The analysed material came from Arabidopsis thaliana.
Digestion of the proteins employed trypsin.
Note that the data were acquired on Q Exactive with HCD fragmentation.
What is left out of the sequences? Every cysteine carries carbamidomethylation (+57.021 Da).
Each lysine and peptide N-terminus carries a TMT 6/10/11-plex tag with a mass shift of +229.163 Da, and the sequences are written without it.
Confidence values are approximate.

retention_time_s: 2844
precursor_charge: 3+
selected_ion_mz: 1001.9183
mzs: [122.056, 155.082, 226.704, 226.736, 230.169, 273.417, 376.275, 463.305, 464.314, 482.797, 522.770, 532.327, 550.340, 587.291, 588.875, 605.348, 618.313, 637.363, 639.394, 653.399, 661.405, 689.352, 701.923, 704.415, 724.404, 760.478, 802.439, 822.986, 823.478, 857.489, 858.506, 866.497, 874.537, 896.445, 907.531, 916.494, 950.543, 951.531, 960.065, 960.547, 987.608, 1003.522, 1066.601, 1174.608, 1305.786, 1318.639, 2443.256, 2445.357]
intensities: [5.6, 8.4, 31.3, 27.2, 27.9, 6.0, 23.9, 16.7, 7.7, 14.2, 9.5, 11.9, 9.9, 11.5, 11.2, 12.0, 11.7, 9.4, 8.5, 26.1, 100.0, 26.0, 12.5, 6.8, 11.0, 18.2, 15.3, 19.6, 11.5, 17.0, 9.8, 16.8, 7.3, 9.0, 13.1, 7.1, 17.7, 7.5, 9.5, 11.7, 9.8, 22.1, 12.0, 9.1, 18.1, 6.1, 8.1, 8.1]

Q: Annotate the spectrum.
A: [(376.275, "y1"), (463.305, "y2"), (661.405, "y4"), (760.478, "y5"), (987.608, "y7"), (482.797, "b4(2+)"), (532.327, "b5(2+)"), (588.875, "b6(2+)"), (1305.786, "b7"), (653.399, "b7(2+)"), (701.923, "b8(2+)"), (822.986, "b10(2+)"), (866.497, "b11(2+)"), (857.489, "b11-H2O(2+)"), (907.531, "b12-NH3(2+)"), (950.543, "b13-H2O(2+)"), (464.314, "a2"), (230.169, "whole tag"), (823.478, "b10(2+)+i")]

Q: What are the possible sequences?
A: VYKDVIEPLESVSVNLVPTSK
Probability: 99%
Not ruled out: n/a

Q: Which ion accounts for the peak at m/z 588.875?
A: That's b6(2+) at m/z 588.875, in other words the first 6 residues (VYKDVI), charge 2+.

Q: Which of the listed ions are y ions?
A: y1, y2, y4, y5 and y7.

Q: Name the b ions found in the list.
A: b4, b5, b6, b7, b8, b10 and b11.

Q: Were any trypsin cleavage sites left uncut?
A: It contains 1, located after K3.